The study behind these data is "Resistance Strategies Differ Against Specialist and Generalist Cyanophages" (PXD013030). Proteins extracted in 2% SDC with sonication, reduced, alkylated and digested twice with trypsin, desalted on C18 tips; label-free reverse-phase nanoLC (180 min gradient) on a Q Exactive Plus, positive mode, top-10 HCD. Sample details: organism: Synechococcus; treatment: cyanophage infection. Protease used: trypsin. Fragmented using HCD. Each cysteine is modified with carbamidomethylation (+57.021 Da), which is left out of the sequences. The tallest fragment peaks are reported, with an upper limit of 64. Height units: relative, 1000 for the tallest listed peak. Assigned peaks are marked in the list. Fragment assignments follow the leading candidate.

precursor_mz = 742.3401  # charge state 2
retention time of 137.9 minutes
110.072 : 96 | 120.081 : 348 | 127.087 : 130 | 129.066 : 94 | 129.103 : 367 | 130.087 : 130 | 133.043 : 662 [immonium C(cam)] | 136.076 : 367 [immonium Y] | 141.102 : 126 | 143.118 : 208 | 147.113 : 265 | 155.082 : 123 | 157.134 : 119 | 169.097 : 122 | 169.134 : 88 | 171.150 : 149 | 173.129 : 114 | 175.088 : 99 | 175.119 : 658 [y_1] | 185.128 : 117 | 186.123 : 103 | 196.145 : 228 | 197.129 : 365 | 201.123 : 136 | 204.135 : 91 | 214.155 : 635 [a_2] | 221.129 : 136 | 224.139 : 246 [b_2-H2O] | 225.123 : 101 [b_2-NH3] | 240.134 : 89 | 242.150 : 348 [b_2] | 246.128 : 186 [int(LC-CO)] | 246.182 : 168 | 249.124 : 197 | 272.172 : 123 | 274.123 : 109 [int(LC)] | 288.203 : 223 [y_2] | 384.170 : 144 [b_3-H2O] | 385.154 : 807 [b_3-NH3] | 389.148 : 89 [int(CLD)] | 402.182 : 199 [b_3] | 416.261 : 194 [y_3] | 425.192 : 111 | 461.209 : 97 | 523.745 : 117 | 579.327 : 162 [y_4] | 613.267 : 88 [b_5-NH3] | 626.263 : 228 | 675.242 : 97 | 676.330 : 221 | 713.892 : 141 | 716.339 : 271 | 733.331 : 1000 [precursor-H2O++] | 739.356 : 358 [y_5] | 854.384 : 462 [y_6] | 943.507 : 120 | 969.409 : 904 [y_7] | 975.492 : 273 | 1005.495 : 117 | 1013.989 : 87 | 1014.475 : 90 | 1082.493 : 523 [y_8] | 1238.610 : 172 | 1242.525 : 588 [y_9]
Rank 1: QLCLDDCYQIR
Conf.: 0.99
Modifications: only the fixed ones
Calculated mass: 1482.6595 Da
Error: +4.1 ppm
Intensity explained: 58%
Bond coverage: 9 of 10
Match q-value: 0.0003
Observed mass: 1482.666 Da